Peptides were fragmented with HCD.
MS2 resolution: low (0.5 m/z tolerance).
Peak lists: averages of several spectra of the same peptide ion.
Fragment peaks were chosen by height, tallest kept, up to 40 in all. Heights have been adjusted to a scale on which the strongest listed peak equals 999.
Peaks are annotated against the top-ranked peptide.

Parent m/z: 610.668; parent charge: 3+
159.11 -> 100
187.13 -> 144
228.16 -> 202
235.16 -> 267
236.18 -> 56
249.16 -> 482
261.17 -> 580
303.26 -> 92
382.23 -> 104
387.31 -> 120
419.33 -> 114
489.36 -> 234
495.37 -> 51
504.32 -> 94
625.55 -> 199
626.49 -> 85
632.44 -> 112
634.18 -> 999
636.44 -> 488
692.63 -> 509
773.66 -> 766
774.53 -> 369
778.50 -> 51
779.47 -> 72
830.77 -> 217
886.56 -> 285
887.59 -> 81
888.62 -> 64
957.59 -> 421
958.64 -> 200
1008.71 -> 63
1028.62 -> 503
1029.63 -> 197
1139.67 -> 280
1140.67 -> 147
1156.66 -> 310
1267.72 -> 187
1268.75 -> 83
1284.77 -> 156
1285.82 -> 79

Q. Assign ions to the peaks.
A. 187.13 (y2-NH3); 261.17 (y3); 387.31 (y7++); 419.33 (a4); 489.36 (y5); 636.44 (y6); 692.63 (y13++); 773.66 (y7 or y14++); 830.77 (y15++); 886.56 (y8); 887.59 (y8 isotope); 957.59 (y9); 958.64 (y9 isotope); 1028.62 (y10); 1029.63 (y10 isotope); 1139.67 (y11-NH3); 1140.67 (y11-NH3 isotope); 1156.66 (y11); 1267.72 (y12-NH3); 1268.75 (y12-NH3 isotope); 1284.77 (y12); 1285.82 (y12 isotope)

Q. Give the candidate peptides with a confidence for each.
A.
  VALYVQQAALHFIDGGK (prob. 0.99)

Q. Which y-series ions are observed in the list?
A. y3, y5, y6, y7, y8, y9, y10, y11, y12, y13 and y15.